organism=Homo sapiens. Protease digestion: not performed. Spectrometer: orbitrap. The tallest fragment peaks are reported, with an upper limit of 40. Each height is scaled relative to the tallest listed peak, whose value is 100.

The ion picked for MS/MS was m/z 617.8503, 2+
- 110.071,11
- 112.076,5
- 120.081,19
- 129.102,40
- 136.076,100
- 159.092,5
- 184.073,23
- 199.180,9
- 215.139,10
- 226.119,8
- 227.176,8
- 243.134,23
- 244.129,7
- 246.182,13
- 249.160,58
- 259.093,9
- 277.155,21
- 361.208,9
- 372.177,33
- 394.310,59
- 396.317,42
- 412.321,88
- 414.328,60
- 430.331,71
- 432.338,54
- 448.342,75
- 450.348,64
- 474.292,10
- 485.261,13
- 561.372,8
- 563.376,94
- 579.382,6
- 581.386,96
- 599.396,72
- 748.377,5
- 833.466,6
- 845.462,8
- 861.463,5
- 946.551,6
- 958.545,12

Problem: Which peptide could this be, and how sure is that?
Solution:
#1 YLLEEILDKV 99%

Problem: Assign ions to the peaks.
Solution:
246.18  y2+
361.21  y3+
474.29  y4+
845.46  y7+
958.55  y8+
277.16  b2+
249.16  a2+
136.08  imm(Y)

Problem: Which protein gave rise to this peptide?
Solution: PHD finger protein 11 (PHF11, Q9UIL8), residues 232 to 241.

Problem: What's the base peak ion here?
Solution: Ion: imm(Y). m/z: 136.076. Corresponds to the immonium ion of tyrosine.

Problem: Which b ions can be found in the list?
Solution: b2.

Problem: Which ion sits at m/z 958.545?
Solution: m/z 958.545 is y8+: the last 8 residues (LEEILDKV), charge 1+.